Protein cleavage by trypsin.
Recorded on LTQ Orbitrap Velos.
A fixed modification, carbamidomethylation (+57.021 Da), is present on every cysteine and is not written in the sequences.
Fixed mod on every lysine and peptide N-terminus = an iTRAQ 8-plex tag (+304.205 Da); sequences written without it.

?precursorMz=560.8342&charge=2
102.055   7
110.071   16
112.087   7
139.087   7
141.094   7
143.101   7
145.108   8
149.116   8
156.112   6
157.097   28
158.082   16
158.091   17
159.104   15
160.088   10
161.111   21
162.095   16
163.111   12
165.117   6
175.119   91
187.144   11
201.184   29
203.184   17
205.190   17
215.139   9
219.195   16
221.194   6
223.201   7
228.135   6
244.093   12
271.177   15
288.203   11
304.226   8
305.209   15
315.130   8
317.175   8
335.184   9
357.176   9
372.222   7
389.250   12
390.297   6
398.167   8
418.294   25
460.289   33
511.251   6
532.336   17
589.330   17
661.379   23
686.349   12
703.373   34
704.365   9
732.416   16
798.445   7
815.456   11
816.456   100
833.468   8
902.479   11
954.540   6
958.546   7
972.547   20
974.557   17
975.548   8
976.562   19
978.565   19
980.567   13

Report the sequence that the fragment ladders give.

In neutral form, the 2+ precursor at m/z 560.8342 has a mass of 1119.654 Da.

y series, reading in from the C-terminus, initial value water plus a proton (19.018):
y1 175.119: +156.101 = R
y2 288.203: +113.084 = L/I
y3 389.250: +101.047 = T
y4 460.289: +71.039 = A
y5 589.330: +129.041 = E
y6 703.373: +114.043 = N
Step from the final y ion to the whole peptide (MH+): 417.29 = L/I with the terminal +304.21

b series, read from the N-terminus, starting from a proton (1.007):
b1 418.294: +417.287 = L/I with the terminal +304.21
b2 532.336: +114.042 = N
b3 661.379: +129.043 = E
b4 732.416: +71.037 = A
b5 833.468: +101.052 = T
Spacing between the final b ion and MH+ minus water: 269.18 = a gap that could be L/I + R

Record: peptide LNEATIR, matched; mass 1119.655 Da, calculated. These steps cannot tell L from I.

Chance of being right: 0.99
Labelled peaks: E immonium at 102.055; R-NH3 immonium at 112.087; y1-NH3 at 158.091; y1 at 175.119; int. TI-CO at 187.144; int. TI at 215.139; int. NE at 244.093; y2-NH3 at 271.177; y2 at 288.203; int. NEA at 315.130; y3-NH3 at 372.222; y3 at 389.250; a1 at 390.297; b1 at 418.294; y4 at 460.289; b2 at 532.336; y5 at 589.330; b3 at 661.379; y6-NH3 at 686.349; y6 at 703.373; b4 at 732.416; b5-H2O at 815.456; b5 at 833.468